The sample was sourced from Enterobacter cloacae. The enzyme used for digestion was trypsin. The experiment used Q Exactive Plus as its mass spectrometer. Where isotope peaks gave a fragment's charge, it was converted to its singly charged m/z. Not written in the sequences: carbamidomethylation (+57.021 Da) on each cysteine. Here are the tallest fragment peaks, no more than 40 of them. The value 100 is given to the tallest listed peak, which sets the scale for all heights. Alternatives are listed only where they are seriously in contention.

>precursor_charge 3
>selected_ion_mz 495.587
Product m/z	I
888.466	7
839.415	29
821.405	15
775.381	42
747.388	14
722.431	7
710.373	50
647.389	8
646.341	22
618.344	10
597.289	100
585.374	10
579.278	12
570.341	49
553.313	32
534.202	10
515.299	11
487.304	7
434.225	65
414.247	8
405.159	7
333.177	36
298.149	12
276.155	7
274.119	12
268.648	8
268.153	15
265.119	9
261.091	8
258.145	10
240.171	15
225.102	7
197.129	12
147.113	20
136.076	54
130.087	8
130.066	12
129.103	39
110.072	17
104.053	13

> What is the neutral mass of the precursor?
1483.739 Da, found by subtracting 1.00728 from the m/z and multiplying the difference by 3.

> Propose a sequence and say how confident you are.
KISWMEIYTGEK, 99%

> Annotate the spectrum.
147.113 = y(1) | 276.155 = y(2) | 333.177 = y(3) | 434.225 = y(4) | 597.289 = y(5) | 710.373 = y(6) | 839.415 = y(7) | 515.299 = b(4) | 646.341 = b(5) | 775.381 = b(6) | 888.466 = b(7) | 129.103 = y(1)-H2O | 130.087 = y(1)-NH3 | 258.145 = y(2)-H2O | 579.278 = y(5)-H2O | 821.405 = y(7)-H2O | 487.304 = a(4) | 618.344 = a(5) | 747.388 = a(6) | 261.091 = int ME | 265.119 = int YT | 274.119 = int SW | 405.159 = int SWM | 534.202 = int SWME | 104.053 = immonium M | 136.076 = immonium Y